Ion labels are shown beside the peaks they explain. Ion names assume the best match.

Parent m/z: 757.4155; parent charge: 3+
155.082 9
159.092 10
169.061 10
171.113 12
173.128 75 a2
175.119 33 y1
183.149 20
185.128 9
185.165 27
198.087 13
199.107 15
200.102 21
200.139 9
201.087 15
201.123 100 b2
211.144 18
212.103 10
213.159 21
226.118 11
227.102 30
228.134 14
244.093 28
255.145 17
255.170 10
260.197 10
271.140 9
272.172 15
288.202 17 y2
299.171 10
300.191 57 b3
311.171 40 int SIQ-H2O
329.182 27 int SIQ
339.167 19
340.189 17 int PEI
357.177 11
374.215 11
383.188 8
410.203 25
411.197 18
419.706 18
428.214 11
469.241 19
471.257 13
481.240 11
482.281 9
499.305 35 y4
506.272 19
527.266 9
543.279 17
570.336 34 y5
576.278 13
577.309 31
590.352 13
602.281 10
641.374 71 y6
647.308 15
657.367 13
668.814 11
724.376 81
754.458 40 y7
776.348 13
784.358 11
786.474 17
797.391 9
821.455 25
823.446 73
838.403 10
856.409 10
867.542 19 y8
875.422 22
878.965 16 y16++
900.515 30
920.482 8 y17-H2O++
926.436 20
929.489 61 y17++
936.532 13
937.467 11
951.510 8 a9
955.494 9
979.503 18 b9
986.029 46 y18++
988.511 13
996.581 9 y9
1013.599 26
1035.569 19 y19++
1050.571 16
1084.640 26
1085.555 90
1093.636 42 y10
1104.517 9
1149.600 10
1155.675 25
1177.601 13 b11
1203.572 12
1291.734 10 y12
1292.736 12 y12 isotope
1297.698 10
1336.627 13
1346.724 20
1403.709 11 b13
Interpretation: SLVITDSIQPTPEILAAPNIR + a sodium ion in place of a proton (+21.982 Da) (site open) (0.90)
Taxon: Ruegeria pomeroyi | Measured neutral mass: 2269.225 Da

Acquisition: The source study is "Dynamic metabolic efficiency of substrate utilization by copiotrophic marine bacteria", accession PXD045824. The study covers Alteromonas macleodii and Ruegeria pomeroyi DSS-3. Conditions of this sample: strain: DSS-3; material: cells; medium: glucose + acetate. Cleavage enzyme: trypsin. Spectra from Orbitrap Fusion.